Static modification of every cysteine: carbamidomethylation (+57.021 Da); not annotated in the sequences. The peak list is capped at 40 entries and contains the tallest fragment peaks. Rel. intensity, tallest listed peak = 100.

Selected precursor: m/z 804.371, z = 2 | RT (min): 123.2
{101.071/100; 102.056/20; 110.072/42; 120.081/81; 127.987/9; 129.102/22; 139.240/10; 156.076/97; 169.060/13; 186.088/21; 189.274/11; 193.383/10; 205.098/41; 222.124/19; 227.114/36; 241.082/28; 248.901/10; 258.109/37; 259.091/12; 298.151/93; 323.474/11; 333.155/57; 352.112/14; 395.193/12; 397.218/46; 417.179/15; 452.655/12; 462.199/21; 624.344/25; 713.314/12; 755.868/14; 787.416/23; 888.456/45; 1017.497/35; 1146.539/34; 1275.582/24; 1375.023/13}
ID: FGQEEETYNIVAAH (confidence 99%)
Modifications: none
Elemental formula: C71H102N18O25
Backbone bonds with an ion: 11 of 13
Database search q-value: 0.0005
Residues the ladder does not order: F1-G2, N9-I10
Interpreted peaks:
| m/z | ion |
|---|---|
| 101.071 | imm(Q) |
| 102.056 | imm(E) |
| 110.072 | imm(H) |
| 120.081 | imm(F) |
| 156.076 | y1 |
| 186.088 | internal-GQ |
| 205.098 | b2 |
| 227.114 | y2 |
| 241.082 | internal-EE-H2O |
| 258.109 | internal-QE |
| 259.091 | internal-EE |
| 298.151 | y3 |
| 333.155 | b3 |
| 397.218 | y4 |
| 462.199 | b4 |
| 624.344 | y6 |
| 787.416 | y7 |
| 888.456 | y8 |
| 1017.497 | y9 |
| 1146.539 | y10 |
| 1275.582 | y11 |

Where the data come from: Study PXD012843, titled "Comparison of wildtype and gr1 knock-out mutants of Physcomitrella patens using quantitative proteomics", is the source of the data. Sampled organism(s): Physcomitrium patens. Sample conditions: material: protonema; treatment: high light; time: 1 h; mixed genotypes: wild type background (plastid roGFP2 sensor line) and gr1 knockout. Digestion of the proteins employed trypsin. How were the spectra acquired? On Q Exactive, using HCD.